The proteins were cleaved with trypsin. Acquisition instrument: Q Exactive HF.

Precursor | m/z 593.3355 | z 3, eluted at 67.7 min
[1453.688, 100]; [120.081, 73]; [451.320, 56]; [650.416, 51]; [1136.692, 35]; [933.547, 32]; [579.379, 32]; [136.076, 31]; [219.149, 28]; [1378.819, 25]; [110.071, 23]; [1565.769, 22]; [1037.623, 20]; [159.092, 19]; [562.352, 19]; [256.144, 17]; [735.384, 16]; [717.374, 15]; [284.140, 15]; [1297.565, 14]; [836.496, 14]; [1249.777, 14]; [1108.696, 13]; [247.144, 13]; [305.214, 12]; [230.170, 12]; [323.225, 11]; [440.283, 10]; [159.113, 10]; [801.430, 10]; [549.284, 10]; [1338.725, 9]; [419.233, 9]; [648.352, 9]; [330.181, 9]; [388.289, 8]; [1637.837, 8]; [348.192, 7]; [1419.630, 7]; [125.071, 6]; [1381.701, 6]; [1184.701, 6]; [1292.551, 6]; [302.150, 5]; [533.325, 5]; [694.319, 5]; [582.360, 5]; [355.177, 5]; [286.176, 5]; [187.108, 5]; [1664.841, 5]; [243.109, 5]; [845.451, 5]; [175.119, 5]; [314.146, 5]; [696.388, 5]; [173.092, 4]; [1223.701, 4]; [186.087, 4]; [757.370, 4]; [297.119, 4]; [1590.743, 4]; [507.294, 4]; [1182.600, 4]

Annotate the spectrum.
* 451.320 = y1 +K(+304.21)
* 579.379 = y2 +Q
* 650.416 = y3 +A
* 836.496 = y4 +W
* 933.547 = y5 +P
* 247.144 = b2 +VF
* 348.192 = b3 +T
* 419.233 = b4 +A
* 845.451 = b8
* 562.352 = y2-NH3
* 330.181 = b3-H2O
* 1182.600 = b11-NH3
* 219.149 = a2
* 286.176 = int. TAI
* 314.146 = int. ANQ
* 355.177 = int. PWA
* 120.081 = F immonium
* 159.092 = W immonium
* 305.214 = whole tag

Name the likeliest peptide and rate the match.
1. VFTAIANQPWAQK(+304.21) | confident, 99%

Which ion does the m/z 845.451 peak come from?
That's b8 at m/z 845.451, in other words the first 8 residues (VFTAIANQ), charge 1+.

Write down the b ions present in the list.
b2, b3, b4 and b8.